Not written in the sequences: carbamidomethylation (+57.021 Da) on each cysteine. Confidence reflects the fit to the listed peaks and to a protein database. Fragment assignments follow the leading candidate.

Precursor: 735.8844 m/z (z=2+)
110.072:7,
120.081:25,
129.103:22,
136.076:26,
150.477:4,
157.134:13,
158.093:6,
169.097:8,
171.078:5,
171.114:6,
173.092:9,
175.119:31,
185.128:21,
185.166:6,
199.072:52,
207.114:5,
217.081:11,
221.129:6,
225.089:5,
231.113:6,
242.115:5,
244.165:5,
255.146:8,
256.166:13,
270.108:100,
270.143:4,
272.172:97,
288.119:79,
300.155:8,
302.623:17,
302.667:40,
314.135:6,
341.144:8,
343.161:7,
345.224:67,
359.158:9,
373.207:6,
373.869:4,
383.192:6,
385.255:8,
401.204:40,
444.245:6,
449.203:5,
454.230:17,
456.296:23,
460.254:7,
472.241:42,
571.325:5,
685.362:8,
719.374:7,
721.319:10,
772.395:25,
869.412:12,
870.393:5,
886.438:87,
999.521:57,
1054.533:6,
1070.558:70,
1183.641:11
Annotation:
- 157.134: int. AL-CO
- 158.093: y1-NH3
- 173.092: int. TA
- 175.119: y1
- 185.128: int. AL
- 199.072: b2-H2O
- 217.081: b2
- 255.146: y2-NH3
- 256.166: int. ALA
- 270.108: b3-H2O
- 272.172: y2
- 288.119: b3
- 300.155: int. DAI
- 373.207: a4
- 383.192: b4-H2O
- 385.255: y3
- 401.204: b4
- 444.245: a5
- 454.230: b5-H2O
- 456.296: y4
- 472.241: b5
- 571.325: y5
- 685.362: y6
- 772.395: y7
- 869.412: y8-NH3
- 886.438: y8
- 999.521: y9
- 1070.558: y10
- 1183.641: y11
Peptide call: DTALAINSNDAIPR (high)
Mods: none
Theoretical neutral mass: 1469.7474 Da
Intensity explained: 72%
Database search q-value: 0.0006
Source protein: Uncharacterized protein (LOC100843243, I1H0M4)
Organism: Brachypodium distachyon
Residues whose order the peaks leave open: D1-T2

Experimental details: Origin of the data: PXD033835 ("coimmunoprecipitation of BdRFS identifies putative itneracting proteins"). The sample was sourced from Brachypodium distachyon. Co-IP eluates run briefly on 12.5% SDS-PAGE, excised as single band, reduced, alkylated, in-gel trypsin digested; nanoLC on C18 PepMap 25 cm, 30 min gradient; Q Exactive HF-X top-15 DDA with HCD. Experimental condition: material: leaf; health: healthy; extract: co-immunoprecipitation eluate, in-gel trypsin digest. The digestion used trypsin. Fragmentation: HCD.